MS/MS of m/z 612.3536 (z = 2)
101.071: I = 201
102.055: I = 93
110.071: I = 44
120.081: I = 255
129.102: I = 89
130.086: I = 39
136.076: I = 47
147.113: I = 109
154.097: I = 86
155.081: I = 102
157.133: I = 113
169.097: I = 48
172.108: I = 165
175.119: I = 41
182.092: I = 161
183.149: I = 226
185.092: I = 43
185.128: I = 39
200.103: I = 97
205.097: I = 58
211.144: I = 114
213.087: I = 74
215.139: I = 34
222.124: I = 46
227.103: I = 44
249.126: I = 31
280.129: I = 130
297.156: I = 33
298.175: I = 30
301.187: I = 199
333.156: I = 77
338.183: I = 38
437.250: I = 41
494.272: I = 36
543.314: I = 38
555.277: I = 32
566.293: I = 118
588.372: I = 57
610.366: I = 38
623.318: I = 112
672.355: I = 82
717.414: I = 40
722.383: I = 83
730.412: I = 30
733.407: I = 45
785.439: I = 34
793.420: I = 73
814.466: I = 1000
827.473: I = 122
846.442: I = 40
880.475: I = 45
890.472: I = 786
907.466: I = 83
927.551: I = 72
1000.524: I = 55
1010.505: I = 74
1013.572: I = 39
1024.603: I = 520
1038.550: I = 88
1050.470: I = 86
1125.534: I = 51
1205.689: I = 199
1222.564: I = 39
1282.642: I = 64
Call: QAPLPQ[Deamidated]SAGLLK
Conf.: firm, 98%
Elemental formula: C55H94N14O17; Theoretical neutral mass: 1222.6921 Da; Precursor mass error: +0.4 ppm; Share of listed intensity explained: 39%; Protein match: Uncharacterized protein LOC104218542 (LOC104218542, A0A1U7VR03); Location: 11-22; Precursor neutral mass: 1222.693 Da; Stretches of unproven order: Q1-A2, S7-L11
Assigned peaks: 147.113 -> y1; 588.372 -> y6; 717.414 -> y7; 814.466 -> y8; 927.551 -> y9; 1024.603 -> y10; 200.103 -> b2; 297.156 -> b3; 129.102 -> y1-H2O; 130.086 -> y1-NH3; 182.092 -> b2-H2O; 280.129 -> b3-NH3; 101.071 -> a1; 172.108 -> a2; 555.277 -> internal PQ[Deamidated]SAGL

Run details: The specimen is from Nicotiana benthamiana. The sample: material: leaf nuclear fractions and isolated Cajal bodies; extract: fluorescence-activated sorted nuclei and particles, crosslink reversed; method: label-free, Orbitrap Exploris 480, top20 HCD; pooled peak list. enzyme=trypsin. Peaks come from MaxQuant's processed lists, in which most multiply charged fragments are given as 1+.